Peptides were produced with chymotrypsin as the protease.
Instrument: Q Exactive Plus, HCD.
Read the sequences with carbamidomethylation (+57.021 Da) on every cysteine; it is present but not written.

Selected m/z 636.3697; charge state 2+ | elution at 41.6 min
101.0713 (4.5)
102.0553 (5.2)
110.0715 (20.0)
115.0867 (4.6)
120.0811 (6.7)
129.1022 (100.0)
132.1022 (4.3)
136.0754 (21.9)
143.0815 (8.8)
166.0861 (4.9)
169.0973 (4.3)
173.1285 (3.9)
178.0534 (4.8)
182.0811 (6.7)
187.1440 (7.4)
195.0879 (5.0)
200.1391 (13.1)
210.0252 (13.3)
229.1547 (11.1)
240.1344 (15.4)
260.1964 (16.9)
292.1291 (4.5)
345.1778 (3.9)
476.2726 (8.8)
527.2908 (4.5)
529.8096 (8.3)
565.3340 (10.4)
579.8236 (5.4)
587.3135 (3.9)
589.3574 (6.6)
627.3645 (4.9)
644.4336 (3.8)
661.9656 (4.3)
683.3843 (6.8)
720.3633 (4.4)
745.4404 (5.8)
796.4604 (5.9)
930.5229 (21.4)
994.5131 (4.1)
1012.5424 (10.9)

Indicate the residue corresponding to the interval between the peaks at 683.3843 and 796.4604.
The gap amounts to 113.0761; the matching residue is leucine or isoleucine (L/I) at residue mass 113.0841.

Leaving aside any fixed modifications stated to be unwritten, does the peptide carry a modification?
No, none to report.

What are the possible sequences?
AAAKGQGVLSEKL (99%)

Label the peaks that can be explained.
101.0713,immonium Q
102.0553,immonium E
115.0867,a2
132.1022,y1
143.0815,b2
260.1964,y2
345.1778,internal-SEK
476.2726,y4
527.2908,b6
529.8096,y10++
565.3340,y11++
589.3574,y5
627.3645,p-H2O++
683.3843,b8
745.4404,y7
796.4604,b9
930.5229,y9
1012.5424,b11

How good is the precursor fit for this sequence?
Compared with the calculated m/z (636.3695), the error amounts to +0.3 ppm.

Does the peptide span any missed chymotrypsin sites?
Yes, 1; the enzyme did not cut after L9.

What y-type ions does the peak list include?
y1, y2, y4, y5, y7, y9, y10 and y11.

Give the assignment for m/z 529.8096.
That's y10++ at m/z 529.8096, in other words the last 10 residues (KGQGVLSEKL), charge 2+.